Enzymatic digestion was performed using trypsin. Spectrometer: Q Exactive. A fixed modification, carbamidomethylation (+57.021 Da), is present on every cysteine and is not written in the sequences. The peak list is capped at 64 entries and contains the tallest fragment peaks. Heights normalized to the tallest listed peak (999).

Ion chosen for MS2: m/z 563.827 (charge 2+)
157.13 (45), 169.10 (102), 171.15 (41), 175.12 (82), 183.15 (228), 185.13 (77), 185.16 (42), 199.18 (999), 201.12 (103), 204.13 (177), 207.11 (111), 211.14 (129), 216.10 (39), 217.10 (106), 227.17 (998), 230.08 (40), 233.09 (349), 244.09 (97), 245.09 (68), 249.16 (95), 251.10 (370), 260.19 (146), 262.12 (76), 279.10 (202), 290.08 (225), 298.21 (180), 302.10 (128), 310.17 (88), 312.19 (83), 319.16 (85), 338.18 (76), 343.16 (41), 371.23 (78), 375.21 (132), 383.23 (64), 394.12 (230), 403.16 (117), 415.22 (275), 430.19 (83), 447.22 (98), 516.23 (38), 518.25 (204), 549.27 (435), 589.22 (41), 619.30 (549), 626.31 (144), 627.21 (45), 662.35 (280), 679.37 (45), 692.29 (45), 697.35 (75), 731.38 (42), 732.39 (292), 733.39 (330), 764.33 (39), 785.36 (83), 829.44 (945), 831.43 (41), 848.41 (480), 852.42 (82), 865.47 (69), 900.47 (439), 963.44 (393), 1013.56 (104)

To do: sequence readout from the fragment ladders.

Taking the precursor at m/z 563.827 with its charge of 2+, we get a neutral mass of 1125.639 Da.

y ladder as read from the C-terminus, with water plus a proton (19.018) as the base:
y2 204.13: +185.11 = maybe G + K; order not shown
y3 319.16: +115.03 = D
y4 447.22: +128.06 = Q
y5 518.25: +71.03 = A
y6 619.30: +101.05 = T
y7 732.39: +113.09 = L/I
y8 829.44: +97.05 = P
y9 900.47: +71.03 = A
y10 1013.56: +113.09 = L/I
From: last y ion; to: whole peptide (MH+); difference: 113.09 = L/I

b ladder from the N-terminus, baseline proton = 1.007:
b2 227.17: +226.16 = tentatively L/I + L/I
b3 298.21: +71.04 = A

Reading, N- to C-terminus: LLAPLTAQD{185.11} (unresolved stretches are given as masses). Mass does not tell L from I, so L stands for either.

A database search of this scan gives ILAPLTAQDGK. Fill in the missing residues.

185.11 = GK (calculated 185.116)
Its calculated mass is 1125.639 Da, and the precursor gives 1125.639.

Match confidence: near certain, 99%
Assigned peaks:
LA-CO internal 157.13
AP internal 169.10
PL-CO internal 183.15
LA internal 185.13
a2+ 199.18
y2+ 204.13
PL internal 211.14
QD-CO internal 216.10
b2+ 227.17
QD internal 244.09
b3+ 298.21
PLT internal 312.19
y3+ 319.16
APLT internal 383.23
y8++ 415.22
y4-NH3+ 430.19
y4+ 447.22
y5+ 518.25
y6+ 619.30
PLTAQD internal 626.31
y7+ 732.39
y8+ 829.44
y9+ 900.47
y10+ 1013.56